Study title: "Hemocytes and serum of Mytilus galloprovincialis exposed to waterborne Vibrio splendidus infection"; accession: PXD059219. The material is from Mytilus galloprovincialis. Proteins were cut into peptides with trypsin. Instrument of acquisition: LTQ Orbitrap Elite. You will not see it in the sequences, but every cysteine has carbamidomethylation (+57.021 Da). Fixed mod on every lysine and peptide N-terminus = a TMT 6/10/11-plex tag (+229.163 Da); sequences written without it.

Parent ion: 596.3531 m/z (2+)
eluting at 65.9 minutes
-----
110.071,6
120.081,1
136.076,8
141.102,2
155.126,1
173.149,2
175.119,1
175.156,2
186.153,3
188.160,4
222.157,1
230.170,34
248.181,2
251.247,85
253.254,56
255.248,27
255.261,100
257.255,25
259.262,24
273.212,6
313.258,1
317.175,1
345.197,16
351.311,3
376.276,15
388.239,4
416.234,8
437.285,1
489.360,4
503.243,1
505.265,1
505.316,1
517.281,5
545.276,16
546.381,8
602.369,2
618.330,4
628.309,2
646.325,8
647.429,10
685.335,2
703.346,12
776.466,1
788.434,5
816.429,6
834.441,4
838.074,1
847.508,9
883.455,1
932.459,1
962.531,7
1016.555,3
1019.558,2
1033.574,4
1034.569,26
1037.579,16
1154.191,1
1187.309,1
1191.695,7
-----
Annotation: y1+ +K at 376.276, y2+ +L at 489.360, y3+ +G at 546.381, y4+ +T at 647.429, y5+ +E at 776.466, y6+ +A at 847.508, b1+ +D at 345.197, b2+ +A at 416.234, b3+ +E at 545.276, b4+ +T at 646.325, b5+ +G at 703.346, b6+ +L at 816.429, b4-H2O+ at 628.309, b5-H2O+ at 685.335, a2+ at 388.239, a3+ at 517.281, a4+ at 618.330, a6+ at 788.434, parent+ at 1191.695, whole tag at 230.170
Likeliest peptide: DAETGLK (confidence 0.99)
Mods: only the fixed ones | Elemental formula: C46[13C]8H92N10[15N]2O17 | Error: +0.3 ppm | Cleavages seen: 6 of 6 | Protein: Ras GTPase-activating-like protein IQGAP1 (MGAL_10B071058, A0A8B6EJ05) | Protein positions: 624-630 | Precursor neutral mass: 1190.692 Da | Order not fixed by the main ion series: none